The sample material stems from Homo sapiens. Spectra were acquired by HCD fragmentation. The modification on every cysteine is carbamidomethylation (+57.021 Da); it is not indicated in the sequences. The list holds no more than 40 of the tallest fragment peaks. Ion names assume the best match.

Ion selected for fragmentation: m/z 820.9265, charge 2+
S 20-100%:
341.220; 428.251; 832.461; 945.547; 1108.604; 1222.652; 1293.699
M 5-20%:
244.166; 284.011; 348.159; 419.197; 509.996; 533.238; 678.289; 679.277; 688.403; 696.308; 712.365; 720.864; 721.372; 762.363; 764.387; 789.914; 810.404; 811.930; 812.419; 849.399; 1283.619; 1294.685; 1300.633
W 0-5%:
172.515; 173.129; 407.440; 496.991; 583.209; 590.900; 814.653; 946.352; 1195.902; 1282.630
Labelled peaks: y2 (244.166) | y3 (341.220) | y4 (428.251) | y6 (688.403) | y8 (832.461) | y9 (945.547) | y10 (1108.604) | y11 (1222.652) | y12 (1293.699) | y13++ (720.864) | y14++ (764.387) | b3 (348.159) | b4 (419.197) | b5 (533.238) | b6 (696.308) | b12 (1300.633) | b6-H2O (678.289) | b6-NH3 (679.277) | b12-H2O (1282.630) | b12-NH3 (1283.619) | a2 (173.129) | prec-H2O++ (811.930) | prec-NH3++ (812.419)
Proposed sequence: ISM[+15.9949]ANYLGSFLSPPK
Probability: 99%
Lower-ranked matches: none found
Modifications: oxidation on M3 | Chemical formula: C75H117N17O22S | Monoisotopic mass: 1639.8280 Da | Precursor mass error: +6.4 ppm | Protein: Poly(A)-specific ribonuclease PARN (PARN, O95453) | Protein positions: 391-405 | Measured neutral mass: 1639.838 Da